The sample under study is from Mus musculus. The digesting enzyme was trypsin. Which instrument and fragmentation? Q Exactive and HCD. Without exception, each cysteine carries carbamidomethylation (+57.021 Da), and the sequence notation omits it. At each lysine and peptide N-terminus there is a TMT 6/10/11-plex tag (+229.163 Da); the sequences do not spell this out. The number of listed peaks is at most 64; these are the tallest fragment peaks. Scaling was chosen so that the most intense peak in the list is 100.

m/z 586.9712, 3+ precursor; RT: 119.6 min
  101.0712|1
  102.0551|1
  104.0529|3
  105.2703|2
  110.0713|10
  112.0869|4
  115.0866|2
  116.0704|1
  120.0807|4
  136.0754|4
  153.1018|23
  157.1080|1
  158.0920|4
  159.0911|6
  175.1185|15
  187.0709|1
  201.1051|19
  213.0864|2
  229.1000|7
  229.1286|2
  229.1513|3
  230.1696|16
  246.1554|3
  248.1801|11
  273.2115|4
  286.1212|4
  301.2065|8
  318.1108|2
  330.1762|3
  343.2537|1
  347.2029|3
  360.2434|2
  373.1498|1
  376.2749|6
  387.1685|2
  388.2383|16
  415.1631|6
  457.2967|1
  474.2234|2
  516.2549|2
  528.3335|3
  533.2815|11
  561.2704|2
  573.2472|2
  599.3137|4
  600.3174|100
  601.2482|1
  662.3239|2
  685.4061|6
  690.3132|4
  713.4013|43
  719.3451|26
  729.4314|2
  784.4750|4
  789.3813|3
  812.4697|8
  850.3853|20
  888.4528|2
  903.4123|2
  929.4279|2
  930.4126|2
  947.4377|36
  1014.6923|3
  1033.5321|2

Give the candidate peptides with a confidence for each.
{"ASPDLVPMGEWTAR": "99%"}

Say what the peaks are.
imm E = 102.06 | imm M = 104.05 | imm R-NH3 = 112.09 | y1-H2O = 157.11 | y1-NH3 = 158.09 | imm W = 159.09 | y1 = 175.12 | internal-GE = 187.07 | internal-PM-CO = 201.11 | internal-PD = 213.09 | internal-PM = 229.10 | y2-NH3 = 229.13 | intact tag = 230.17 | y2 = 246.16 | a1 = 273.21 | internal-PMG = 286.12 | b1 = 301.21 | internal-MGE = 318.11 | y3-NH3 = 330.18 | y3 = 347.20 | a2 = 360.24 | internal-GEW = 373.15 | b2 = 388.24 | internal-PMGE = 415.16 | a3 = 457.30 | y8^2+ = 474.22 | y4-NH3 = 516.25 | y4 = 533.28 | b4 = 600.32 | y5 = 662.32 | a5 = 685.41 | b5 = 713.40 | y6 = 719.35 | a6 = 784.48 | b6 = 812.47 | y7 = 850.39 | y8-H2O = 929.43 | y8-NH3 = 930.41 | y8 = 947.44